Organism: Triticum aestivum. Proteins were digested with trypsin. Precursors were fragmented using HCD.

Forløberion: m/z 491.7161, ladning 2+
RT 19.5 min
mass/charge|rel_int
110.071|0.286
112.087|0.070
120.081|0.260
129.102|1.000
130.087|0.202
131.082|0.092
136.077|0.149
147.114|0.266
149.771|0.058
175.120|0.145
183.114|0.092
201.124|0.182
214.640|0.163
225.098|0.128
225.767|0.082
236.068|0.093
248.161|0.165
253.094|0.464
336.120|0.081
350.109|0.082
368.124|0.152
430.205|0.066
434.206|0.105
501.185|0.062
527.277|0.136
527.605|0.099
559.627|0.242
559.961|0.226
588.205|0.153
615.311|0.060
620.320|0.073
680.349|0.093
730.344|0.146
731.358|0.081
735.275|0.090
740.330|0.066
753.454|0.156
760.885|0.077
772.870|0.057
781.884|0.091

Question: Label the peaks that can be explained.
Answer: y1 +K (147.114), y2 +T (248.161), y5 +YGF (615.311), y6 +D (730.344), y7 2+ +H (434.206), b2 +DH (253.094), b3 +D (368.124), b5 +YG (588.205), b6 +F (735.275), y1-H2O (129.102), y1-NH3 (130.087), b3-H2O (350.109), a2 (225.098), internal-DYG (336.120), immonium H (110.071), immonium F (120.081), immonium Y (136.077)

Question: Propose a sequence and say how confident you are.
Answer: DHDYGFTK, probability 0.99

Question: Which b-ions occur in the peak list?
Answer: b2, b3, b5 and b6.